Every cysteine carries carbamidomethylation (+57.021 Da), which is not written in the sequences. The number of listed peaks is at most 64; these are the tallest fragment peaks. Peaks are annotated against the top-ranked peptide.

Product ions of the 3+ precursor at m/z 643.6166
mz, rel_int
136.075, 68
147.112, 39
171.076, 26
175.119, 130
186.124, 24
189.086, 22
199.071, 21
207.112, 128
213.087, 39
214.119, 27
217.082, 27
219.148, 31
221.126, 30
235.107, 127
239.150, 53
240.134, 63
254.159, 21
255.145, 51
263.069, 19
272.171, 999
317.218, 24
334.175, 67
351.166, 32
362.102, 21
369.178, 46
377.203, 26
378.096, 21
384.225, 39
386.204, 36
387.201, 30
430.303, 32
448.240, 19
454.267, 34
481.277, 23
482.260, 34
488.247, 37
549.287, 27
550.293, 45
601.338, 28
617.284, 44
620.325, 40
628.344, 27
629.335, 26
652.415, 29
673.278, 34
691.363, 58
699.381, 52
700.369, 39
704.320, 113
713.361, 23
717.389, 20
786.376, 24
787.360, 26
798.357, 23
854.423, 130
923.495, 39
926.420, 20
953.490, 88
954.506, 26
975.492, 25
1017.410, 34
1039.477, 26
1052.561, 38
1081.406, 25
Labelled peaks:
mz,ion
175.119,y1
272.171,y2
387.201,y3
488.247,y4
617.284,y5
704.320,y6
1081.406,y9
386.204,b3
717.389,b6
254.159,y2-H2O
255.145,y2-NH3
787.360,y7-CH4SO
1017.410,y9-CH4SO
239.150,b2-H2O
240.134,b2-NH3
369.178,b3-NH3
481.277,b4-H2O
482.260,b4-NH3
628.344,b5-H2O
629.335,b5-NH3
699.381,b6-H2O
700.369,b6-NH3
189.086,internal SE-CO
199.071,internal SE-H2O
213.087,internal DP
217.082,internal SE
263.069,internal DM[Oxidation]
362.102,internal MDD
378.096,internal DDM[Oxidation]
Match: QKEIFAMDDM[Oxidation]SETDPR
Estimated confidence: 0.90
Runners-up: QKEIFAM[Oxidation]DDMSETDPR (prob. 0.10)
These differ only in where the modification sits.
Formula: C79H125N21O31S2
Monoisotopic mass: 1927.8292 Da
Matched intensity: 58%
Bond coverage: 9 of 15
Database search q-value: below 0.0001
Protein match: Succinate--CoA ligase [GDP-forming] subunit beta, mitochondrial (MEDL_56265, A0A8S3UPA7)
Taxon: Mytilus edulis

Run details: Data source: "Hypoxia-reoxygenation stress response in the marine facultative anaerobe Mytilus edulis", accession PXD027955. The sample was prepared from Mytilus edulis. Experimental condition: material: digestive gland mitochondria; extract: phosphoprotein enrichment; treatment: hypoxia-reoxygenation (10 min anoxia, 15 min reoxygenation). Digested with trypsin. Instrument: Q Exactive.